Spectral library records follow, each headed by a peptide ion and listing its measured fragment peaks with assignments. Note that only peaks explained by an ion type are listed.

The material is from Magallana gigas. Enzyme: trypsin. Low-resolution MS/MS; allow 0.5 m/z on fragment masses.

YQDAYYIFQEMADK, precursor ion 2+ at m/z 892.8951
292.2, 9 b2
407.3, 9 b3
461.3, 8 b4-NH3
464.3, 8 y4
478.2, 9 b4
576.3, 13 y5-NH3
593.3, 9 y5
641.3, 13 b5
721.4, 21 y6
786.5, 9 b6-H2O
804.4, 17 b6
868.4, 72 y7
869.5, 22 y7 M+1
917.4, 14 b7
981.5, 52 y8
982.5, 13 y8 M+1
1144.5, 100 y9
1145.5, 34 y9 M+1
1307.6, 44 y10
1308.6, 19 y10 M+1
1321.6, 9 b10
1378.7, 13 y11
1493.7, 43 y12
1494.7, 19 y12 M+1
Est. probability: 99%

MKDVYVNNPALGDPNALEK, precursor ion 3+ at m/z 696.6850
478.8, 7 y9 2+
563.0, 33 y11 2+
623.5, 40 b11 2+
652.0, 9 b12 2+
671.4, 33 y6
672.5, 15 y6 M+1
676.8, 13 y13 2+
736.3, 12 b6
786.4, 23 y7
808.1, 12 y15 2+
843.4, 100 y8
844.4, 49 y8 M+1
850.2, 8 b16 2+ or b7
906.8, 8 b17 2+
956.5, 42 y9
957.5, 19 y9 M+1
Est. probability: 99%